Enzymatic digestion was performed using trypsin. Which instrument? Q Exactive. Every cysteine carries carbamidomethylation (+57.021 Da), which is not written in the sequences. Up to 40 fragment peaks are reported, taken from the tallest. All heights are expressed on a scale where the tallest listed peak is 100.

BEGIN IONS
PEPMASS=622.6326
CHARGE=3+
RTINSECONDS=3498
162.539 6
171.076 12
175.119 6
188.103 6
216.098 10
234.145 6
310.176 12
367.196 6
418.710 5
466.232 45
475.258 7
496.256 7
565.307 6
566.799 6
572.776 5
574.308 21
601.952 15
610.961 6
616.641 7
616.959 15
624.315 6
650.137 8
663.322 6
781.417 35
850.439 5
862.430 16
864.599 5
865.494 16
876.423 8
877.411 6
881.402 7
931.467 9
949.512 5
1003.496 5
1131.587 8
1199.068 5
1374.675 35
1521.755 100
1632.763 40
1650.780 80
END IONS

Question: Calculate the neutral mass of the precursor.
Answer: Taking the proton mass 1.00728 off the m/z and then multiplying by 3 gives 1864.876 Da.

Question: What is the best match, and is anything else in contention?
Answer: NTEFNEHELKQWYK
Estimated probability: 0.99

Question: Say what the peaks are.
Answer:
188.103: a2
216.098: b2
310.176: y2
496.256: y3
616.959: p-NH3(3+)
624.315: y4
865.494: y6
876.423: y13(2+)
1131.587: y8
1374.675: y10
1521.755: y11
1650.780: y12

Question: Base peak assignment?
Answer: The annotation at m/z 1521.755 is y11, which stands for the last 11 residues (FNEHELKQWYK), charge 1+.

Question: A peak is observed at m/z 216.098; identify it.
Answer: It is b2 at m/z 216.098: the first 2 residues (NT), charge 1+.